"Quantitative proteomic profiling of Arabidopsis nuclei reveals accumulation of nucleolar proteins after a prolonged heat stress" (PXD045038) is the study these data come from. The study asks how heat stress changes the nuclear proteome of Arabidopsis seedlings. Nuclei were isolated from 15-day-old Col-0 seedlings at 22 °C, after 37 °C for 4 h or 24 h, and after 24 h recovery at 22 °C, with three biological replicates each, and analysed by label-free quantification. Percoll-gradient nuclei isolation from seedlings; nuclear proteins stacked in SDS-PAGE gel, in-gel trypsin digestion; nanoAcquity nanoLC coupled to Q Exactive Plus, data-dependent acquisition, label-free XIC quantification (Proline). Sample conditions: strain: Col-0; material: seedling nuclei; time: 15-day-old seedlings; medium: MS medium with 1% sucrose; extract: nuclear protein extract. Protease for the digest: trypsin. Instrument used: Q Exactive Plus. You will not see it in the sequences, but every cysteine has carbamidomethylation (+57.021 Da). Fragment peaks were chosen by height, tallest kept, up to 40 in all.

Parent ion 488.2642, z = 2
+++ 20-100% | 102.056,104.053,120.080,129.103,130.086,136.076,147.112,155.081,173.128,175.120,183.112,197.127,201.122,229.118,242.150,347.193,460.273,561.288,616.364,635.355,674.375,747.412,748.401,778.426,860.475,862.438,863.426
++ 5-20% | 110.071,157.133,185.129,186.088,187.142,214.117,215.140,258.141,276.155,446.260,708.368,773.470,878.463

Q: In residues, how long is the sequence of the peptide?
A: Residue count: 9.

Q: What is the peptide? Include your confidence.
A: IDMGVLAEK, 99%

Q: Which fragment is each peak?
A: 102.056 (immonium E), 104.053 (immonium M), 129.103 (y1-H2O), 130.086 (y1-NH3), 147.112 (y1), 157.133 (int LA-CO), 185.129 (int LA), 201.122 (a2), 229.118 (b2), 258.141 (y2-H2O), 276.155 (y2), 347.193 (y3), 460.273 (y4), 616.364 (y6), 747.412 (y7), 862.438 (y8)

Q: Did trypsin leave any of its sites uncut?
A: None present.